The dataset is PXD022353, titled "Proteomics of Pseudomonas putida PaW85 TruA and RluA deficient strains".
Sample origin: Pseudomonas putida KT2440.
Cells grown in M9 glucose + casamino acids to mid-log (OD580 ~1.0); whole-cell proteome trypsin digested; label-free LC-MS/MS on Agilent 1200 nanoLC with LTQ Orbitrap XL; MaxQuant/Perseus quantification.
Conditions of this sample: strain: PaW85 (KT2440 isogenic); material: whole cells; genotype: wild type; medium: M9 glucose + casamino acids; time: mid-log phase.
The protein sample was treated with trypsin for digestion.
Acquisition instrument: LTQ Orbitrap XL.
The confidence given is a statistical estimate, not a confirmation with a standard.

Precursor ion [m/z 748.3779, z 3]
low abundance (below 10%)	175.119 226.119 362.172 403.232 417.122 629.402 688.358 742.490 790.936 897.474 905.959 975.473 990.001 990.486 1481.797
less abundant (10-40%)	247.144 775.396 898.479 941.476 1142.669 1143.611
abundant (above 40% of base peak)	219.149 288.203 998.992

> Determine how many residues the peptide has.
The peptide is 20 residues long.

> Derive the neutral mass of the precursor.
First m/z − 1.00728, then × 3: 2242.112 Da.

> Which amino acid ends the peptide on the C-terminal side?
That is arginine (R).

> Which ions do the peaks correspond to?
175.119 = y1, 288.203 = y2, 403.232 = y3, 629.402 = y5, 742.490 = y6, 1142.669 = y10, 1481.797 = y13, 790.936 = y14(2+), 905.959 = y16(2+), 941.476 = y17(2+), 998.992 = y18(2+), 247.144 = b2, 362.172 = b3, 990.001 = y18-H2O(2+), 990.486 = y18-NH3(2+), 219.149 = a2, 417.122 = internal-DADD

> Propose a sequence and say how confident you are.
FVDADDVDSHGTEILLLDLR, 99%

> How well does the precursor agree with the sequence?
Computed m/z 748.3779, giving +0.1 ppm error.